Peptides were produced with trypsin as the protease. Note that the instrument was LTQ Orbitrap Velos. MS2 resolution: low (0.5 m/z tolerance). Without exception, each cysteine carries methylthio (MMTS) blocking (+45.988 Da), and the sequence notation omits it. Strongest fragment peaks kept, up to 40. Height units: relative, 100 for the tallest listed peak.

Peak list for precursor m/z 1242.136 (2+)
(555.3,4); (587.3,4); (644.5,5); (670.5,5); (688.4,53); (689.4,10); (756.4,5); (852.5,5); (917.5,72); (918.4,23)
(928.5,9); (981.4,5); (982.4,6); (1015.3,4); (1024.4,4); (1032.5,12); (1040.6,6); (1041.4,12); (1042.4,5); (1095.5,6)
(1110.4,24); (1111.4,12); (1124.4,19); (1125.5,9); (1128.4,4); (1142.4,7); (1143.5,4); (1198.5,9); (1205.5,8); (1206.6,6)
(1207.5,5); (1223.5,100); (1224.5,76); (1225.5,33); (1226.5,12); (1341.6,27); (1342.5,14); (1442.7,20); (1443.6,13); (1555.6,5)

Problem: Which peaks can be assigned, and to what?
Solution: 587.3 y4, 688.4 y5, 917.5 y7, 1032.5 y8, 1341.6 y11, 1442.7 y12, 1555.6 y13, 555.3 b5, 928.5 b8, 1041.4 b9, 1142.4 b10, 1015.3 y8-NH3, 1128.4 y9-NH3, 1024.4 b9-NH3, 1124.4 b10-H2O, 1223.5 b11-H2O, 689.4 y5 M+1, 918.4 y7 M+1, 1042.4 b9 M+1, 1143.5 b10 M+1, 1224.5 b11-H2O M+1, 1342.5 y11 M+1, 1443.6 y12 M+1

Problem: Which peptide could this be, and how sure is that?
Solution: ALLQEDEELTVPLDNDTWLIR
Posterior probability: 0.99

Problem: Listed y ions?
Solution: y4, y5, y7, y8, y11, y12 and y13.

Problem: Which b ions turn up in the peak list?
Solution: b5, b8, b9 and b10.